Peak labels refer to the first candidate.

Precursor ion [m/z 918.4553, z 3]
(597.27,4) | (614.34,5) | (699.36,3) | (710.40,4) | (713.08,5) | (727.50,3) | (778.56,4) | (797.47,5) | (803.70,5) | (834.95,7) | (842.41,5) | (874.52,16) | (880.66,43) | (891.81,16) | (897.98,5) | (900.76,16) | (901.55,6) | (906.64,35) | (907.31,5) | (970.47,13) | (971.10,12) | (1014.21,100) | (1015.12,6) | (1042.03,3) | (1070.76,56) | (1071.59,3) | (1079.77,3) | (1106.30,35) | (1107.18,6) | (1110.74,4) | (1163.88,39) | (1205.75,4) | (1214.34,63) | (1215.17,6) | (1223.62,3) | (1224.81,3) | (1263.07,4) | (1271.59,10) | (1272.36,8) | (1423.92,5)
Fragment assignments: 1014.21 y19++, 1214.34 y23++, 1070.76 y20++, 880.66 y25+++, 1163.88 y22++, 1106.30 y21++, 891.81 y16++, 874.52 y25-H2O+++, 970.47 y18++, 1271.59 y24++, 834.95 y15++, 614.34 b6+, 713.08 y13++, 778.56 y14++, 597.27 b6-NH3+, 727.50 b7+, 699.36 a7+
Peptide call: NPDTDAISSAIIMAEFEQLR[Label:13C(6)15N(4)]GNSGAK[Label:13C(6)15N(2)]
Probability: 0.99
Modifications: a heavy SILAC label on R20 and a heavy SILAC label on K26 | Elemental formula: C103[13C]12H187N27[15N]6O42S | Calculated monoisotopic mass: 2752.3457 Da | Error: -0.6 ppm | Intensity explained: 73% | Bonds covered: 12 of 25 | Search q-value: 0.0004 | Source protein: Probable manganese-dependent inorganic pyrophosphatase (ppaC, P65752) | Taxon: Staphylococcus aureus | Order not shown by the fragments: S9-A10, A14-K26

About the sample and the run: Source species: Staphylococcus aureus subsp. aureus str. Newman. Sample conditions: strain: Newman; material: cells; medium: chemically defined medium without methionine; treatment: methionine addition after methionine deprivation; dose: 10 mM methionine. Protease for the digest: trypsin. MS2 resolution: low (0.5 m/z tolerance).